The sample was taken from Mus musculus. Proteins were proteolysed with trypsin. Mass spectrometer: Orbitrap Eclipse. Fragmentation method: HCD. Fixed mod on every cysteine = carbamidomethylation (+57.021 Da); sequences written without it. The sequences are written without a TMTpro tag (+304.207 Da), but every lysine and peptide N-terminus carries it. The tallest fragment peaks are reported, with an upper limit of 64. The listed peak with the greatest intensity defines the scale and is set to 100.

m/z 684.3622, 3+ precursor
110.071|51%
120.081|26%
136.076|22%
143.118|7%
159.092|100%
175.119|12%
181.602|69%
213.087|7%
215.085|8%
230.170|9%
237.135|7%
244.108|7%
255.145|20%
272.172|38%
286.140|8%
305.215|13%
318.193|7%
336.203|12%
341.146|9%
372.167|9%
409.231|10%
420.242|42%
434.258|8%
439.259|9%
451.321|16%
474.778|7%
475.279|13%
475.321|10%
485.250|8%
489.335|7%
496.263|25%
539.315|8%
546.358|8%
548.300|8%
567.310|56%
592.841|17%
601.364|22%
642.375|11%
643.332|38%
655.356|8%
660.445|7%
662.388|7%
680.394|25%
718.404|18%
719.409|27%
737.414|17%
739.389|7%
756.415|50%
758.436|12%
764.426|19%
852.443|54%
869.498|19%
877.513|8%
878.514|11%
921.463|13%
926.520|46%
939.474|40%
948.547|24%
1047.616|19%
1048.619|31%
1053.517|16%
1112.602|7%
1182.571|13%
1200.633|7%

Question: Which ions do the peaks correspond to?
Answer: [(175.119, "y1+ +R"), (272.172, "y2+ +P"), (409.231, "y3+ +H"), (496.263, "y4+ +S"), (643.332, "y5+ +F"), (756.415, "y6+ +L"), (869.498, "y7+ +I"), (926.520, "y8+ +G"), (1112.602, "y9+ +W"), (420.242, "b1+ +D"), (567.310, "b2+ +F"), (680.394, "b3+ +L"), (737.414, "b4+ +G"), (852.443, "b5+ +D"), (939.474, "b6+ +S"), (1182.571, "b8+ +WG"), (255.145, "y2-NH3+"), (739.389, "y6-NH3+"), (662.388, "b3-H2O+"), (719.409, "b4-H2O+"), (921.463, "b6-H2O+"), (539.315, "a2+"), (244.108, "internal-WG"), (286.140, "internal-LGD"), (372.167, "internal-FSH"), (485.250, "internal-LFSH"), (110.071, "imm H"), (120.081, "imm F"), (159.092, "imm W"), (305.215, "cleaved tag")]

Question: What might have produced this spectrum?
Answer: DFLGDSWGILFSHPR
Reliability: confident, 99%

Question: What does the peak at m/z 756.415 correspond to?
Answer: Identity of m/z 756.415: y6+ - the last 6 residues (LFSHPR), charge 1+.

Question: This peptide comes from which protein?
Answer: Peroxiredoxin-6 (Prdx6, O08709), residues 27 to 41.

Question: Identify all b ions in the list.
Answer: b1, b2, b3, b4, b5, b6 and b8.

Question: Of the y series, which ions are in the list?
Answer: y1, y2, y3, y4, y5, y6, y7, y8 and y9.